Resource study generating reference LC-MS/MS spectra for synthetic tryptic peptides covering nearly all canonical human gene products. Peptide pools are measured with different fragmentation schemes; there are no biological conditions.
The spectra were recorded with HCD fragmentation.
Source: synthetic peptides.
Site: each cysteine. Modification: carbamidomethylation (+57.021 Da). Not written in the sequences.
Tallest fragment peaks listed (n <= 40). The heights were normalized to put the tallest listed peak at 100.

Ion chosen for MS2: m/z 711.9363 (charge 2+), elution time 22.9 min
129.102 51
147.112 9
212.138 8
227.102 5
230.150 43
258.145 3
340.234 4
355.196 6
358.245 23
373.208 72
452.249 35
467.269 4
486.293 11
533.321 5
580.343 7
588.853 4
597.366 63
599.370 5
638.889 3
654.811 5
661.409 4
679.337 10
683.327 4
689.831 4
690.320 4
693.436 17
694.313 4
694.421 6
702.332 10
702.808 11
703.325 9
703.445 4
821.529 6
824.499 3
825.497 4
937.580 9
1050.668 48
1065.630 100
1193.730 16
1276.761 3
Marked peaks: 147.112 = y1, 373.208 = y3, 486.293 = y4, 599.370 = y5, 1065.630 = y9, 533.321 = y9^2, 1193.730 = y10, 597.366 = y10^2, 661.409 = y11^2, 230.150 = b2, 358.245 = b3, 824.499 = b7, 937.580 = b8, 1050.668 = b9, 1276.761 = b11, 638.889 = b11^2, 129.102 = y1-H2O, 258.145 = y2-H2O, 355.196 = y3-H2O, 588.853 = y10-NH3^2, 212.138 = b2-H2O, 340.234 = b3-H2O, 227.102 = internal-PE, 580.343 = internal-PQQIL
Candidate peptides:
- TKKPQQILLPEK (prob. 99%)
Mods: none; Chemical formula: C65H115N17O18; Calculated mass: 1421.8606 Da; Precursor mass error: -1.8 ppm; Intensity explained: 79%